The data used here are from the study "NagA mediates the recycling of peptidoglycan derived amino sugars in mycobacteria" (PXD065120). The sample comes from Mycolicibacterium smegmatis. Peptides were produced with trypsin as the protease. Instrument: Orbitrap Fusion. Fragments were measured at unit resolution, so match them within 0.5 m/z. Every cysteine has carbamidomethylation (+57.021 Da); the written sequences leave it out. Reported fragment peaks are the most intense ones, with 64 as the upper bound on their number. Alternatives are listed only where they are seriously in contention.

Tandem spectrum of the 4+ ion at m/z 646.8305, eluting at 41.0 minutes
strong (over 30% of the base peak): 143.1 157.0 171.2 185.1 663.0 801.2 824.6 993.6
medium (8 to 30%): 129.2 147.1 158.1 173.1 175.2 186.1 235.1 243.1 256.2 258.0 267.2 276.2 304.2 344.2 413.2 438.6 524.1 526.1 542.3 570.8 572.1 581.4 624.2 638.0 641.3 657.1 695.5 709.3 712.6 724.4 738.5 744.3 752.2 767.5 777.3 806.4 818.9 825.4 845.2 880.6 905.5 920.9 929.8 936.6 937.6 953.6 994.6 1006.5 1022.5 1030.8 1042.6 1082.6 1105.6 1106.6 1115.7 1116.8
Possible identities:
1. LAAVEDPAEREALHEQLAVEHEK (confidence 0.99)
PTMs: none
Precursor error: +0.0 ppm
Intensity explained: 45%
Bonds covered: 14 of 22
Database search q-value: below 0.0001
Protein match: Propionyl-CoA carboxylase beta chain (MSMEG_4329, A0R0B6)
Protein positions: 406-428
Taxon: Mycolicibacterium smegmatis
Order not fixed by the main ion series: E5-D6, P7-E9, R10-H14, L17-A18
Peak identities: {"y1": 147.1, "y2": 276.2, "y3": 413.2, "y4": 542.3, "y5": 641.3, "y8": 953.6, "y9": 1082.6, "y14++": 845.2, "y17++": 993.6, "y17+++": 663.0, "y19++": 1115.7, "y21+++": 801.2, "y22+++": 824.6, "b2": 185.1, "b3": 256.2, "b14++": 752.2, "b16++": 880.6, "b19++": 1022.5, "a2": 157.0}